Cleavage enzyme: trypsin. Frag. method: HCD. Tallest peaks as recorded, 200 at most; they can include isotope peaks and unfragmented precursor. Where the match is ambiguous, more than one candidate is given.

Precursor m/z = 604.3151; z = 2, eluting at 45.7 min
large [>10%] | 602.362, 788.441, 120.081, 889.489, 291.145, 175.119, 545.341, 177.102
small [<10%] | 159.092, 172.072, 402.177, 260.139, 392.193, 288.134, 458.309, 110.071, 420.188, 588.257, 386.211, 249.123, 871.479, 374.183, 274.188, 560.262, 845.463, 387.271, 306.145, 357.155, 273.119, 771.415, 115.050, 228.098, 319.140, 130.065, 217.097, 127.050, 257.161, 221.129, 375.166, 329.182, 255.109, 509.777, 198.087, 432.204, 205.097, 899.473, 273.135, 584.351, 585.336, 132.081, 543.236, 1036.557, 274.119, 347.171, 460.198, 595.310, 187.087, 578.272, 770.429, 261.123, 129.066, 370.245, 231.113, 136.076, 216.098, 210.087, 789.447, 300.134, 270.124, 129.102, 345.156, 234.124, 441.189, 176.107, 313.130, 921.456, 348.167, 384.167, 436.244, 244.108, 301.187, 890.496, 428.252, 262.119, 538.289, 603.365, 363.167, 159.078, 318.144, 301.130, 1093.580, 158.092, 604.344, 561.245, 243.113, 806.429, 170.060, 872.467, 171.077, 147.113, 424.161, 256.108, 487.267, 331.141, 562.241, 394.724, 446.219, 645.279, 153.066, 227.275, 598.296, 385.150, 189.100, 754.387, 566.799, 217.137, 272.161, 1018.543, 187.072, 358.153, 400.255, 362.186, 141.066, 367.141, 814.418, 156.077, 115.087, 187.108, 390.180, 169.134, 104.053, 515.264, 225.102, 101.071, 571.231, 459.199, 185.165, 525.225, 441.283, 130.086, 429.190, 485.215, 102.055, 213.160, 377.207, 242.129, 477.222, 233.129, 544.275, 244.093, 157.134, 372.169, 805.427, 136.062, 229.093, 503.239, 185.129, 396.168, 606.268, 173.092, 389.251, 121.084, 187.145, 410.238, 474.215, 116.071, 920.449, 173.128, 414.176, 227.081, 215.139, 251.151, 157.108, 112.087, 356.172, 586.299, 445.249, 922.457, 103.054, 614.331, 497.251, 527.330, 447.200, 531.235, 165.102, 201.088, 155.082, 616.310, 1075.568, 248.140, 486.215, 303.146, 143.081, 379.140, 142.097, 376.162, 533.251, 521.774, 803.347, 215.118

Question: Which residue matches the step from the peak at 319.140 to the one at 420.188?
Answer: The gap amounts to 101.048; the matching residue is threonine (T) at residue mass 101.048.

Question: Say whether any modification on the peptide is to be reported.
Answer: No modification to report.

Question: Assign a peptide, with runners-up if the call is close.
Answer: GGGFTWGSALVR
Est. probability: 0.99

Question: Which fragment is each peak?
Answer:
mz,ion
175.12,y1
274.19,y2
387.27,y3
458.31,y4
545.34,y5
602.36,y6
788.44,y7
394.72,y7^2+
889.49,y8
445.25,y8^2+
1036.56,y9
1093.58,y10
115.05,b2
172.07,b3
319.14,b4
420.19,b5
606.27,b6
157.11,y1-H2O
158.09,y1-NH3
257.16,y2-NH3
370.25,y3-NH3
441.28,y4-NH3
527.33,y5-H2O
584.35,y6-H2O
585.34,y6-NH3
770.43,y7-H2O
771.42,y7-NH3
386.21,y7-NH3^2+
871.48,y8-H2O
872.47,y8-NH3
436.24,y8-H2O^2+
1018.54,y9-H2O
509.78,y9-H2O^2+
1075.57,y10-H2O
538.29,y10-H2O^2+
566.80,y11-H2O^2+
301.13,b4-H2O
402.18,b5-H2O
588.26,b6-H2O
645.28,b7-H2O
803.35,b9-H2O
291.15,a4
392.19,a5
578.27,a6
595.31,precursor-H2O^2+
141.07,SA-H2O internal
157.13,AL-CO internal
159.08,SA internal
177.10,GF-CO internal
185.13,AL internal
185.17,LV-CO internal
198.09,GSA-H2O internal
205.10,GF internal
213.16,LV internal
216.10,GSA internal
221.13,FT-CO internal
231.11,FT-H2O internal
244.11,WG internal
249.12,FT internal
260.14,TW-CO internal
262.12,GGF internal
270.12,TW-H2O internal
272.16,SAL internal
288.13,TW internal
306.15,GFT internal
313.13,WGS-H2O internal
329.18,GSAL internal
331.14,WGS internal
345.16,TWG internal
363.17,GGFT internal
112.09,imm(R-NH3)
120.08,imm(F)
159.09,imm(W)
121.08,imm(F) iso1
603.37,y6 iso1
789.45,y7 iso1
890.50,y8 iso1

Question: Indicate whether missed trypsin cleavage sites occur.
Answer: None present.

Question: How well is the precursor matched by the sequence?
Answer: Theory gives m/z 604.3146; the error is then +0.9 ppm.